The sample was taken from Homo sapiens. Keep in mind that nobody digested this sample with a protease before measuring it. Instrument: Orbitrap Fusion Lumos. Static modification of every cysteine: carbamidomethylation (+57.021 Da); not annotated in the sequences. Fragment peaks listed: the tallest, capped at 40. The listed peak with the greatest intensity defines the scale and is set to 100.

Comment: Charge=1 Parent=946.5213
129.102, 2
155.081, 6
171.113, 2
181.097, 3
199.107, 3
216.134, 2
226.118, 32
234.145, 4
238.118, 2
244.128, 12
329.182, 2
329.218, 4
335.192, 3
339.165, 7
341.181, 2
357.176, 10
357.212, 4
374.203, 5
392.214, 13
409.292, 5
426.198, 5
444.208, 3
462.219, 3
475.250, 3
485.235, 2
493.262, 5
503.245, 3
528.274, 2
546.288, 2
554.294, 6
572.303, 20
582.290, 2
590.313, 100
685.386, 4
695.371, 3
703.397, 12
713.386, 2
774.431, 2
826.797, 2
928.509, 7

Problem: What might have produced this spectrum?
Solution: ATALPTGTSK
Match confidence: very strong

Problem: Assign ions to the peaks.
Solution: 129.102 [y1-H2O], 171.113 [int PT-CO], 181.097 [int PT-H2O], 199.107 [int PT], 216.134 [a3], 234.145 [y2], 244.128 [b3], 329.218 [a4], 335.192 [y3], 357.176 [int PTGT], 357.212 [b4], 374.203 [y4-H2O], 392.214 [y4], 444.208 [int PTGTS], 475.250 [y5-H2O], 493.262 [y5], 572.303 [y6-H2O], 590.313 [y6], 685.386 [y7-H2O], 695.371 [b8-H2O], 703.397 [y7], 713.386 [b8], 774.431 [y8], 928.509 [precursor-H2O]

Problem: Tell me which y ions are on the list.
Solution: y2, y3, y4, y5, y6, y7 and y8.

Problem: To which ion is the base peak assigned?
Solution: The peak at m/z 590.313 is the ion y6, which here means the last 6 residues (PTGTSK), charge 1+.

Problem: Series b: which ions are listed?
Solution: b3, b4 and b8.